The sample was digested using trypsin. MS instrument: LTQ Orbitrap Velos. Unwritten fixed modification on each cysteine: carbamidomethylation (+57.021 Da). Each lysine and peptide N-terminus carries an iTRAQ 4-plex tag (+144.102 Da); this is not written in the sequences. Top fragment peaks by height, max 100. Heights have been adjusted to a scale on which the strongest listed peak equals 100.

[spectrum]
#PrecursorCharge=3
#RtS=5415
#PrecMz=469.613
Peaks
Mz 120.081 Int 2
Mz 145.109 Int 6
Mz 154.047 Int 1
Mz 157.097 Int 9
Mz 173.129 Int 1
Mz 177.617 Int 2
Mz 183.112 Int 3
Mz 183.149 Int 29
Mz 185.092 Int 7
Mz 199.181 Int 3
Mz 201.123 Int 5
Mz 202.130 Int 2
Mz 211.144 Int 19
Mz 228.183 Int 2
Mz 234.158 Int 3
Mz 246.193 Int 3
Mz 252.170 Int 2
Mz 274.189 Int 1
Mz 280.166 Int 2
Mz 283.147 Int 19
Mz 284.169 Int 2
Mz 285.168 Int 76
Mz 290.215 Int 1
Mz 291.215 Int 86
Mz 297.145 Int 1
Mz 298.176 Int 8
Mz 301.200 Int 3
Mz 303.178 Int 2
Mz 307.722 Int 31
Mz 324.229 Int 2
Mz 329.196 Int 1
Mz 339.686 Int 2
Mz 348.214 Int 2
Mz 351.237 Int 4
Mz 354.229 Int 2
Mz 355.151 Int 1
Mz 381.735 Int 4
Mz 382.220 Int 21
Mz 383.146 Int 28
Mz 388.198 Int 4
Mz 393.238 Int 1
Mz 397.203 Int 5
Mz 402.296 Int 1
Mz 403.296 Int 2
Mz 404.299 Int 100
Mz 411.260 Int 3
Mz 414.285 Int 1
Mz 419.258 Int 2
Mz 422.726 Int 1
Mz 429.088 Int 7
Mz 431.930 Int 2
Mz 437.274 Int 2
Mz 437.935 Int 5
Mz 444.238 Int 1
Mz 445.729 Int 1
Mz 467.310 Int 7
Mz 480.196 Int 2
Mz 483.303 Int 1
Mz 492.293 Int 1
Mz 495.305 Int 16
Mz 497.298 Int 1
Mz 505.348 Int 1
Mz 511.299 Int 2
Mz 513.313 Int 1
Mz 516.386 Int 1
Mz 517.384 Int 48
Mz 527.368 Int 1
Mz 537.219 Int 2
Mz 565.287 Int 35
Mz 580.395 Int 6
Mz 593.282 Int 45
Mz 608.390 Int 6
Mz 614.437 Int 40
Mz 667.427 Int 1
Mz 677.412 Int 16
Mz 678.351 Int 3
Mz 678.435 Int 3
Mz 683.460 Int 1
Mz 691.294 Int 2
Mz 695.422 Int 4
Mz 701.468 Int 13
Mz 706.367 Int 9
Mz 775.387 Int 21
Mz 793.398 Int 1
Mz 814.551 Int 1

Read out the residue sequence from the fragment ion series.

The precursor ion (m/z 469.613, charge 3+) has a neutral mass of 1405.817 Da.

The y series is read from the C-terminus and starts from water plus a proton (19.018):
y1 291.215: +272.197 = K(+144.10)
y2 404.299: +113.084 = L/I
y3 517.384: +113.085 = L/I
y4 614.437: +97.053 = P
y5 701.468: +87.031 = S
y6 814.551: +113.083 = L/I
What remains between the final y ion and the whole peptide (MH+)? 592.27 = a gap, not read here

b series, N-terminal residue first, counted from a proton (1.007):
b1 202.130: +201.123 = G with the terminal +144.10
b2 383.146: +181.016 = T(+79.97)
b3 480.196: +97.050 = P
b4 593.282: +113.086 = L/I
b5 706.367: +113.085 = L/I
b6 793.398: +87.031 = S

Matched to GT(ph)PLISPLIK, 1405.819 Da calc. The masses do not tell L from I, so that choice is not read from the ladders.

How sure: high
Fragment ions:
145.109  intact tag
157.097  internal SP-CO
173.129  internal IS-CO
183.112  internal IS-H2O
183.149  internal PL-CO
185.092  internal SP
201.123  internal IS
202.130  b(1)+
211.144  internal PL
274.189  y(1)-NH3+
280.166  internal ISP-H2O
285.168  b(2)-H3PO4+
291.215  y(1)+
298.176  internal ISP
307.722  y(4)++
324.229  internal PLI
351.237  y(5)++
355.151  a(2)+
382.220  b(3)-H3PO4+
383.146  b(2)+
404.299  y(2)+
411.260  internal PLIS
480.196  b(3)+
495.305  b(4)-H3PO4+
517.384  y(3)+
565.287  a(4)+
593.282  b(4)+
608.390  b(5)-H3PO4+
614.437  y(4)+
683.460  y(5)-H2O+
695.422  b(6)-H3PO4+
701.468  y(5)+
706.367  b(5)+
775.387  b(6)-H2O+
793.398  b(6)+
814.551  y(6)+